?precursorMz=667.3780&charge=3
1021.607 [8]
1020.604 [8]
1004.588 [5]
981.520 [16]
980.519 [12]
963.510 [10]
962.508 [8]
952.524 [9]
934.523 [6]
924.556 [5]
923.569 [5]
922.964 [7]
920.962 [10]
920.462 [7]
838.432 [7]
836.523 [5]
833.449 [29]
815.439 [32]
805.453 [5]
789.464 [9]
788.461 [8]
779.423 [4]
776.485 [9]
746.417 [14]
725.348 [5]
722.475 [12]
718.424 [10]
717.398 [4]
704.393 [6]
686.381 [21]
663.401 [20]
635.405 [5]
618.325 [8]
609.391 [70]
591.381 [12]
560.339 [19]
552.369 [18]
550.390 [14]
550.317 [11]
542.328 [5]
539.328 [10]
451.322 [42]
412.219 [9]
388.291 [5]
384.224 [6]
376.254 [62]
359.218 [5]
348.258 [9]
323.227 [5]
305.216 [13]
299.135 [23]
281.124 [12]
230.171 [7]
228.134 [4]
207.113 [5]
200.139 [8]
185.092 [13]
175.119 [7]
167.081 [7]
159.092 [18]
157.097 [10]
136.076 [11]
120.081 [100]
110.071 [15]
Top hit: [TMTpro]-APSWSFPSNLGTK[TMTpro]
ID confidence: 99%
Modified residues: a TMTpro tag on the N-terminus and a TMTpro tag on K13; Chemical formula: C80[13C]14H144N18[15N]4O25; Theoretical neutral mass: 1999.1024 Da; Error: +4.9 ppm; Protein match: Diphthine methyltransferase (DPH7, Q9BTV6); Protein's organism: Homo sapiens; Observed mass: 1999.112 Da
Peak annotations:
120.08  Imm-F
609.39  y_3
376.25  b_1
451.32  y_1
815.44  b_5-H2O
833.45  b_5
299.14  internal PSN
560.34  b_3
552.37  y_2
159.09  Imm-W
746.42  b_4
185.09  internal PS
305.22  intact tag
980.52  b_6
281.12  internal PSN-H2O
591.38  y_3-H2O
722.48  y_4
157.10  internal PS-CO
718.42  a_4
963.51  b_6-H2O 13C
412.22  internal PSNL
952.52  a_6
348.26  a_1
962.51  b_6-H2O
1021.61  y_7 13C
1020.60  y_7
200.14  internal NL-CO
167.08  internal PS-H2O
542.33  b_3-H2O
836.52  y_5
805.45  a_5
228.13  internal NL

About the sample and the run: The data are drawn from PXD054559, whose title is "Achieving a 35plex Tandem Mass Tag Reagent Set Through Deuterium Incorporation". The sample comes from Homo sapiens. Sample details: material: cells. Enzyme: trypsin. How were the ions fragmented? By HCD.